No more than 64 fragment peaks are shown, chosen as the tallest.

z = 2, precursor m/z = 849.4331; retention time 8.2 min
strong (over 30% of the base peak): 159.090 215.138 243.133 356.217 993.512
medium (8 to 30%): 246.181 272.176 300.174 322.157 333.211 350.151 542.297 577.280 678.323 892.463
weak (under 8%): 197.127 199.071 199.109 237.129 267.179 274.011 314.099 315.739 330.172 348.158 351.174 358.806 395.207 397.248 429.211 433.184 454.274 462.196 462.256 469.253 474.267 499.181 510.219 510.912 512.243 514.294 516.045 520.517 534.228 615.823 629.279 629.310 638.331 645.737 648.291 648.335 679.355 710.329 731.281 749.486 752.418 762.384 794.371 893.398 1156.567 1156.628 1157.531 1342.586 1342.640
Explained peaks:
- 246.181: y2+
- 333.211: y3+
- 462.256: y4+
- 577.280: y5+
- 678.323: y6+
- 892.463: y8+
- 993.512: y9+
- 1156.567: y10+
- 1342.640: y11+
- 243.133: b2+
- 356.217: b3+
- 542.297: b4+
- 215.138: a2+
- 322.157: int WY-CO
- 350.151: int WY
- 429.211: int EIW
- 159.090: W immonium
Possible identities:
1) IEIWYTTITDESVK	0.99
Formula: C78H120N16O26; Calculated mass: 1696.8560 Da; Share of listed intensity explained: 63%; Backbone bonds with an ion: 10 of 13; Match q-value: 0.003; Protein's organism: Plasmodium falciparum; Precursor neutral mass: 1696.852 Da

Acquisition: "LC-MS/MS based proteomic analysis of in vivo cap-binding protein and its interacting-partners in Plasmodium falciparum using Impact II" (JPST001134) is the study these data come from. The specimen is from Plasmodium falciparum 3D7. The enzyme used for digestion was trypsin. Data acquired on impact II.